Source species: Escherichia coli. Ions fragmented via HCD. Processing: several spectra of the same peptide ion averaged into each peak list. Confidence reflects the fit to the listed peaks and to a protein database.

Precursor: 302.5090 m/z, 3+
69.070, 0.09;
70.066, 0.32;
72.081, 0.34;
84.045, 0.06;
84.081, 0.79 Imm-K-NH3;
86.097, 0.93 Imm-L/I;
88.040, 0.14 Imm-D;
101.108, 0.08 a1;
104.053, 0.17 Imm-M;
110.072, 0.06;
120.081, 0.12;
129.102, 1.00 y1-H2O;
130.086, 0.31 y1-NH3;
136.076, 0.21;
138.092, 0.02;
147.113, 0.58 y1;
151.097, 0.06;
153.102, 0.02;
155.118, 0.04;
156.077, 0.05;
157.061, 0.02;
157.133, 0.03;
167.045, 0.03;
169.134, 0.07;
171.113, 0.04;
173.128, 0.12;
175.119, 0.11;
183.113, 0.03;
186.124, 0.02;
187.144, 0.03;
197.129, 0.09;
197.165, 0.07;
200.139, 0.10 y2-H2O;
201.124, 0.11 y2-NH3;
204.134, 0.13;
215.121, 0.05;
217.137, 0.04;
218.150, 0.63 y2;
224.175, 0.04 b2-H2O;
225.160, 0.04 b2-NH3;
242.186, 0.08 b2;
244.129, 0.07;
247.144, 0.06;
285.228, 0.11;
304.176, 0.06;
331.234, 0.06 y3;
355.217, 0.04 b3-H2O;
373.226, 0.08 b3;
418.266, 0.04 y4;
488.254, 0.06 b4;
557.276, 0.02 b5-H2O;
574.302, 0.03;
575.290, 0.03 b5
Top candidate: KLMDSIAK
Probability: 0.99
Mods: none; Elemental formula: C39H72N10O12S; Calculated mass: 904.5052 Da; Protein's organism: Escherichia coli; Order not fixed by the main ion series: K1-L2